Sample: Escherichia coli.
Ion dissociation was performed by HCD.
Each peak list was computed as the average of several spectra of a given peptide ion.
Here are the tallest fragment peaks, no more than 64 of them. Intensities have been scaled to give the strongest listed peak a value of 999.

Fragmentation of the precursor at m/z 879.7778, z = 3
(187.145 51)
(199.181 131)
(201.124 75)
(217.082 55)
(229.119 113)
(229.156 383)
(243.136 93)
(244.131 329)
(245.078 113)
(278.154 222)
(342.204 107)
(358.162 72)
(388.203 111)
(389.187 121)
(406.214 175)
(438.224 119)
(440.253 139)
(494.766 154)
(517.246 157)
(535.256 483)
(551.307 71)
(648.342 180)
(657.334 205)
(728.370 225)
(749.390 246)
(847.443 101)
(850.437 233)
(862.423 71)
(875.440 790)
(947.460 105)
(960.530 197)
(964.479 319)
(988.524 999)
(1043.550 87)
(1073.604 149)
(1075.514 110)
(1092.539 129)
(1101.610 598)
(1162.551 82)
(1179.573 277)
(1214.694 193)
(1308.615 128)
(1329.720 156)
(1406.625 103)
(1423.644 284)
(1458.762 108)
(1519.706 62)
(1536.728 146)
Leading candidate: GRTLNDAFIILDESQNTTIEQMK
ID confidence: confident
Backbone bonds with an ion: 16 of 22
Protein: PhoH-like protein (ybeZ, P0A9K3)
Organism: Escherichia coli
Residues whose order the peaks leave open: G1-D6, M22-K23
What each peak is: 201.124 internal-LD-CO, 217.082 internal-ES, 229.119 internal-LD, 243.136 internal-IE, 245.078 internal-DE, 278.154 y2, 342.204 internal-ILD, 358.162 internal-LDE, 388.203 y3-H2O, 389.187 y3-NH3, 406.214 y3, 438.224 b8^2, 494.766 b9^2, 517.246 y4-H2O, 535.256 y4, 551.307 b10^2, 648.342 y5, 657.334 b6, 728.370 b7, 749.390 y6, 847.443 a8, 850.437 y7, 875.440 b8, 947.460 y8-NH3, 960.530 a9, 964.479 y8, 988.524 b9, 1073.604 a10, 1075.514 y9-NH3, 1092.539 y9, 1101.610 b10, 1162.551 y10-NH3, 1179.573 y10, 1214.694 b11, 1308.615 y11, 1329.720 b12, 1406.625 y12-NH3, 1423.644 y12, 1458.762 b13, 1519.706 y13-NH3, 1536.728 y13